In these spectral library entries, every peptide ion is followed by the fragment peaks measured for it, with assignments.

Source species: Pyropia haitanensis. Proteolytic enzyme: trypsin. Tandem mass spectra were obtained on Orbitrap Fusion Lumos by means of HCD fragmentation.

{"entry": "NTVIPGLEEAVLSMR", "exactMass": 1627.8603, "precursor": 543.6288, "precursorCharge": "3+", "mz": [175.117, 178.198, 178.234, 183.149, 188.103, 216.098, 268.168, 297.156, 315.169, 393.194, 397.213, 428.253, 487.292, 506.278, 526.254, 565.807, 582.316, 601.328, 601.822, 605.347, 676.380, 793.462, 805.425, 876.510, 934.464], "intensity": [257, 105, 753, 125, 203, 228, 132, 158, 329, 543, 208, 152, 190, 999, 263, 110, 149, 182, 150, 616, 420, 121, 361, 168, 280], "annotation": ["y(1)", "", "", "", "a(2)", "b(2)", "internal-IPG", "b(3)-H2O", "b(3)", "y(3)", "", "b(4)", "", "y(4)", "internal-PGLEE", "", "b(6)", "", "", "y(5)", "y(6)", "", "y(7)", "", "y(8)"]}
Confidence in the match: firm, 99%